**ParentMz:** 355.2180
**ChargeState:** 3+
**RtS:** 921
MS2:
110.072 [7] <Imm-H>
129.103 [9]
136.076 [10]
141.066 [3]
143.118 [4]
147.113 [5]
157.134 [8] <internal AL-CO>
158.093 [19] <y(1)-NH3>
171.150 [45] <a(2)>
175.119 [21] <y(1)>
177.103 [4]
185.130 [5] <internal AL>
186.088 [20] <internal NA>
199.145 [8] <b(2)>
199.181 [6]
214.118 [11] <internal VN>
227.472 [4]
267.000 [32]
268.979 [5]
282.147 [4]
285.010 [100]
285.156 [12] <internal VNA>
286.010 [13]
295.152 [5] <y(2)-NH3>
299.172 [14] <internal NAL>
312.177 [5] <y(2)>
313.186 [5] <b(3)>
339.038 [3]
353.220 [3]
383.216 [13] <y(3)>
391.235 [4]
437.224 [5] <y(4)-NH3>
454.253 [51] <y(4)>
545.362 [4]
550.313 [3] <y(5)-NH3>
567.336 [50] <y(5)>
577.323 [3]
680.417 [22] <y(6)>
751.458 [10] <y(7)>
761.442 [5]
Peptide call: VVNALIAAHR
Assignment confidence: 0.99
Mods: none | Calculated monoisotopic mass: 1062.6298 Da | Precursor mass error: +2.2 ppm | Explained intensity: 60% | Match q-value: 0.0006

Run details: Protein cleavage by trypsin. Fragmentation by HCD; spectra measured on Q Exactive HF.